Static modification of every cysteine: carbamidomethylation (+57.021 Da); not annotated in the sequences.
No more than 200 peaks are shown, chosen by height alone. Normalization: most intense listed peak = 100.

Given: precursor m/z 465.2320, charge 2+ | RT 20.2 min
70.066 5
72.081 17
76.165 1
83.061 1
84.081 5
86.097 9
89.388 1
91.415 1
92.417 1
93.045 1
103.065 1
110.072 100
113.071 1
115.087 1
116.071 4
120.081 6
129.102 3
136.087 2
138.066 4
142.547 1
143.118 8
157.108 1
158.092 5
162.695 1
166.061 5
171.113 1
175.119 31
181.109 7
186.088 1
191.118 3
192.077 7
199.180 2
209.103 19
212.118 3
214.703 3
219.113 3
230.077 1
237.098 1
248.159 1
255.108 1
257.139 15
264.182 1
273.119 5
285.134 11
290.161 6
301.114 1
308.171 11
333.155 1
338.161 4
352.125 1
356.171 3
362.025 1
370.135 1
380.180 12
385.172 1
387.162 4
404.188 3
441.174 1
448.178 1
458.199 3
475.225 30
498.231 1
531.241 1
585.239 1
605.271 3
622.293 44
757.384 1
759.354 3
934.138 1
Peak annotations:
72.081	imm V
110.072	imm H
120.081	imm F
143.118	a2
157.108	y1-H2O
158.092	y1-NH3
171.113	b2
175.119	y1
181.109	int AH-CO
186.088	int AN
191.118	int FA-CO
209.103	int AH
219.113	int FA
230.077	int ND
257.139	int HF-CO
273.119	y2-NH3
285.134	int HF
290.161	b3-H2O
301.114	int AND
308.171	b3
333.155	int FAN
356.171	int AHF
380.180	y6 2+
387.162	y3-NH3
404.188	y3
458.199	y4-NH3
475.225	y4
605.271	y5-NH3
622.293	y5
759.354	y6
Candidate: VAHFANDR (0.99)
Mods: none
Backbone bonds with an ion: 5 of 7
Cleavage: one end was not made by the enzyme

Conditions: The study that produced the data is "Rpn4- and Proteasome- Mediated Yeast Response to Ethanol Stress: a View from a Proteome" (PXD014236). Species of origin: Saccharomyces cerevisiae. The protease used was trypsin. The data come from Q Exactive HF.